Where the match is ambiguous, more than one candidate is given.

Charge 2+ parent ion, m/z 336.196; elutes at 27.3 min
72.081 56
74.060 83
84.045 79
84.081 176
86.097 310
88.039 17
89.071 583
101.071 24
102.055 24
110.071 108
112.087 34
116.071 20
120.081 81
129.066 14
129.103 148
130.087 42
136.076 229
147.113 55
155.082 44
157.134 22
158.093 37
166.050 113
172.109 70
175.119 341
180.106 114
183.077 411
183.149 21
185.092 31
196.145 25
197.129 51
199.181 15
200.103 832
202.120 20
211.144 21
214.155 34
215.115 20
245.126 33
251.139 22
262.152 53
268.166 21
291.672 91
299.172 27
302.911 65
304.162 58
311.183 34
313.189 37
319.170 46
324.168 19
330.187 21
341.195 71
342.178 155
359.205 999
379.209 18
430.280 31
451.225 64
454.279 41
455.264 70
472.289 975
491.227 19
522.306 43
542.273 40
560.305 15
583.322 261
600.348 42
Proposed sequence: AGALSPR [70%]; or AGALPSR [25%]
Interpreted peaks for the first candidate: imm L/I = 86.097, a2 = 101.071, imm R-NH3 = 112.087, b2 = 129.066, y1-NH3 = 158.093, a3 = 172.109, y1 = 175.119, internal-SP = 185.092, b3 = 200.103, y6-H2O²⁺ = 291.672, b4 = 313.189, y3-H2O = 341.195, y3-NH3 = 342.178, y3 = 359.205, y4-H2O = 454.279, y4-NH3 = 455.264, y4 = 472.289, y6-NH3 = 583.322, y6 = 600.348

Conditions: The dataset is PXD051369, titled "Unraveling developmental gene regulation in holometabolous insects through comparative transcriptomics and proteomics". The biological source of the sample is Bombyx mori. Recorded for this sample: material: whole animal; time: pupa, day 3 post-pupation; stage: pupa. Protease for the digest: trypsin. Acquired on Orbitrap Exploris 480 with HCD.